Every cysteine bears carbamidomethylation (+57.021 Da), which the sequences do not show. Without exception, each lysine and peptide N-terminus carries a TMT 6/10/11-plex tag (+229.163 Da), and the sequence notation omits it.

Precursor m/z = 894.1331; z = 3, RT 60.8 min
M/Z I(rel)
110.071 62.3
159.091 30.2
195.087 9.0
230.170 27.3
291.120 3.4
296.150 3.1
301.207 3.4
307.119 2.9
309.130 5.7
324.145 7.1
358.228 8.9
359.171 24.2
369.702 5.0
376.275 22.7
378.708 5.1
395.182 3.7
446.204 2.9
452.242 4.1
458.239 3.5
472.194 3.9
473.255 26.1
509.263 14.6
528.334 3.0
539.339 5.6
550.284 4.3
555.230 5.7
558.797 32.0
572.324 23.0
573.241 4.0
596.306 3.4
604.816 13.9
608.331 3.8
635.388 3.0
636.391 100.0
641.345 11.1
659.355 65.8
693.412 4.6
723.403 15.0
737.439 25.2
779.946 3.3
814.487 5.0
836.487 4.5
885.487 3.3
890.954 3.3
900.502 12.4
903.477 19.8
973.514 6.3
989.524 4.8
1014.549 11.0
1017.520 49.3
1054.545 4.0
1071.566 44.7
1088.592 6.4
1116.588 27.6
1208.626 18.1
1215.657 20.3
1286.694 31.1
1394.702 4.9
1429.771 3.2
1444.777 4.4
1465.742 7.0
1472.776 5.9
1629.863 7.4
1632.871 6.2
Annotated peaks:
110.07  immonium H
159.09  immonium W
195.09  int HG
230.17  tag ion
296.15  int WH-CO
309.13  int HGN
324.15  int WH
358.23  b1
359.17  int PFN
376.28  y1
395.18  int AWH
446.20  int SPFN
458.24  int PFNV
472.19  int HGNY
473.26  b2
539.34  y2
572.32  b3
596.31  y8-NH3^2
604.82  y8^2
636.39  y3
641.35  b4-H2O
659.36  b4
737.44  y4
890.95  b14^2
900.50  y5
903.48  b6
989.52  a7
1014.55  y6
1017.52  b7
1054.55  y7-NH3
1071.57  y7
1088.59  a8
1116.59  b8
1208.63  y8
1215.66  b9
1286.69  b10
1394.70  y9
1444.78  a11
1465.74  y10
1472.78  b11
Peptide: QDVSPFNVVAWHGNYTPYK, confident
PTMs: only the fixed ones
Backbone bonds with an ion: 17 of 18
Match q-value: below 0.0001
From protein: Homogentisate 1,2-dioxygenase (Hgd, O09173)
Order not shown by the fragments: P5-F6

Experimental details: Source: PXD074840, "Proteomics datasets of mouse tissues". Sample organism: Mus musculus. Peptides were generated by digestion with trypsin. Spectra were recorded on Orbitrap Exploris 240 using HCD fragmentation.